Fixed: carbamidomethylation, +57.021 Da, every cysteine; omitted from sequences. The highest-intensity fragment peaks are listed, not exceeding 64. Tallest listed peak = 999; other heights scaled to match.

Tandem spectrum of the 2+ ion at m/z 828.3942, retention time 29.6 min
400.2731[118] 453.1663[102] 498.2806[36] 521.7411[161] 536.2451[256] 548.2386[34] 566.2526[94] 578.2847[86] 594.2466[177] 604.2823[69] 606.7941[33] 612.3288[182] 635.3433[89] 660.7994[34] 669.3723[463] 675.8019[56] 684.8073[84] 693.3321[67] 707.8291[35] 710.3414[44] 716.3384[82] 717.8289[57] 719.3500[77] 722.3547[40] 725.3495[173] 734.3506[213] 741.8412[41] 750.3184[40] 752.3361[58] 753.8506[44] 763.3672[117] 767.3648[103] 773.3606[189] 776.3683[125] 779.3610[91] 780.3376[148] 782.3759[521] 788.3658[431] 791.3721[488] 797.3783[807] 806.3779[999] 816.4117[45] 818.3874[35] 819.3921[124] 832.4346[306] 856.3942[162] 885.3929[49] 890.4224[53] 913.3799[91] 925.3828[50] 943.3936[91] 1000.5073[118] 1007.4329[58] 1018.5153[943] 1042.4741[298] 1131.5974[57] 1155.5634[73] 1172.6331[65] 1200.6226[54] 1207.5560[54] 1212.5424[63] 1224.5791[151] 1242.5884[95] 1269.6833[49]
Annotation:
400.2731	y3 +RPK
693.3321	y6 +GPD[Cation:Al]
856.3942	y7 +Y
1042.4741	y8 +W
521.7411	y8++
1155.5634	y9 +I
578.2847	y9++
1242.5884	y10 +S
734.3506	y12++ +PQ
1224.5791	y10-H2O
725.3495	y12-H2O++
776.3683	y13-NH3++
782.3759	b7-H2O
819.3921	precursor-H2O++
Best hit: STPQSIWYGPDRPK, carrying an aluminium ion in place of three protons (+23.958 Da) at an undetermined site
Probability: 90%
Competing matches: n/a

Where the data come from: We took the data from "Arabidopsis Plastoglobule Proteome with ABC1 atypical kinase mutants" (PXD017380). The sample under study is from Arabidopsis thaliana. Recorded for this sample: strain: Col-0; time: 2.5 weeks growth; medium: soil, 16 hour photoperiod. Protease for the digest: trypsin. The instrument was Q Exactive.